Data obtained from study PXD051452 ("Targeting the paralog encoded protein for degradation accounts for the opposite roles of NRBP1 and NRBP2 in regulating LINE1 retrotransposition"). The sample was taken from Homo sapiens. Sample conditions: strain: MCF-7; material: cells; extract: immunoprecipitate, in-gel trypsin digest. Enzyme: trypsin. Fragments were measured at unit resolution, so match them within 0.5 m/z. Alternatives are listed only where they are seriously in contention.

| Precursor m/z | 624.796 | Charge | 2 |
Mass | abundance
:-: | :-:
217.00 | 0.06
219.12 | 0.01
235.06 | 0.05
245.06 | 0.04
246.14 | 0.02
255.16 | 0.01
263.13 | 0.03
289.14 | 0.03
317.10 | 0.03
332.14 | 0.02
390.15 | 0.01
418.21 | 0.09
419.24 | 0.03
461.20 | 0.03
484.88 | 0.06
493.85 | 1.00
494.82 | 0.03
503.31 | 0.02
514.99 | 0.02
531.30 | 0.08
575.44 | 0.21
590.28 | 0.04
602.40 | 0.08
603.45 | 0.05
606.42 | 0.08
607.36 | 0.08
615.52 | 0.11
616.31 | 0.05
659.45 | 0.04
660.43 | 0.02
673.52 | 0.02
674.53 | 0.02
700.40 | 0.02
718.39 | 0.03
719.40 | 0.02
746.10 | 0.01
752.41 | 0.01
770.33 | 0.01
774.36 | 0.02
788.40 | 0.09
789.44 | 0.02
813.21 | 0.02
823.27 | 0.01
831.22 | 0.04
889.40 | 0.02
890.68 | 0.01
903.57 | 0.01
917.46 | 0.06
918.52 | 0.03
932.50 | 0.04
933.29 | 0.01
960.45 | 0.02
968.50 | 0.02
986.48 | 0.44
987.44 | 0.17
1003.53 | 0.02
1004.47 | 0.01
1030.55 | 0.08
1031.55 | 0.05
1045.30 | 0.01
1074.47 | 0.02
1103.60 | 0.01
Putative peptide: (+42.01)-GYPDTAALENR
Match confidence: 70%
Observed mass: 1247.577 Da
Peak labels: 235.06 (a2+); 245.06 (b2-H2O+); 263.13 (b2+); 289.14 (y2+); 418.21 (y3+); 419.24 (y3+ M+1); 493.85 (y9++); 531.30 (y4+); 575.44 (y10++); 602.40 (y5+); 615.52 (prec-H2O++); 673.52 (y6+); 718.39 (b7+); 889.40 (y8+); 932.50 (a9+); 960.45 (b9+); 986.48 (y9+); 987.44 (y9+ M+1); 1074.47 (b10+)